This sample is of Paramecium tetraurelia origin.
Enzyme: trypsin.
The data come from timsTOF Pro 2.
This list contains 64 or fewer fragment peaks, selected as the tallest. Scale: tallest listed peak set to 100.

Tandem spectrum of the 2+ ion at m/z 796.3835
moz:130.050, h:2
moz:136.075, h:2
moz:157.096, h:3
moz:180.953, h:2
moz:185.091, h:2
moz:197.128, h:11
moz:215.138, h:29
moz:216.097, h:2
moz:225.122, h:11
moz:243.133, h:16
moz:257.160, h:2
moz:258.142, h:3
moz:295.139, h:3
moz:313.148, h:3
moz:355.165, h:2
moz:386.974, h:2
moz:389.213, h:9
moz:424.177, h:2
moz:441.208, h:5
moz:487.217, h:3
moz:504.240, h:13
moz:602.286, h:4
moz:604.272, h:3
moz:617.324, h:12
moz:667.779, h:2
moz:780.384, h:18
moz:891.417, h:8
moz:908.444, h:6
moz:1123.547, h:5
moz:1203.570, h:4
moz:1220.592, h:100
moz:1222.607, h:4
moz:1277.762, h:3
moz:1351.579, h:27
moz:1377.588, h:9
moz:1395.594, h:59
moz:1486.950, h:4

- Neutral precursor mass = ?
  Using (m/z − 1.00728) × 2, the mass is 1590.752 Da.

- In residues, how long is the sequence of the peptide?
  It has 13 residues.

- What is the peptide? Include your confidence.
  ELEPSQQYLDNQK (99%)

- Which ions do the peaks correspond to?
  136.075 = Y immonium; 157.096 = internal PS-CO; 185.091 = internal PS; 215.138 = a2; 216.097 = internal SQ; 225.122 = b2-H2O; 243.133 = b2; 257.160 = y2-H2O; 258.142 = y2-NH3; 295.139 = internal PSQ-H2O; 313.148 = internal PSQ; 389.213 = y3; 441.208 = internal PSQQ; 487.217 = y4-NH3; 504.240 = y4; 602.286 = y10-NH3 2+; 604.272 = internal PSQQY; 617.324 = y5; 780.384 = y6; 891.417 = y7-NH3; 908.444 = y7; 1220.592 = y10

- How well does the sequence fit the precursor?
  The expected m/z is 796.3836, making the error -0.1 ppm.

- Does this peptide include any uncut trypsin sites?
  No.

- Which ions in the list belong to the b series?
  b2.

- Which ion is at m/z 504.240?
  mz=504.240; ion=y4; description=the last 4 residues (DNQK), charge 1+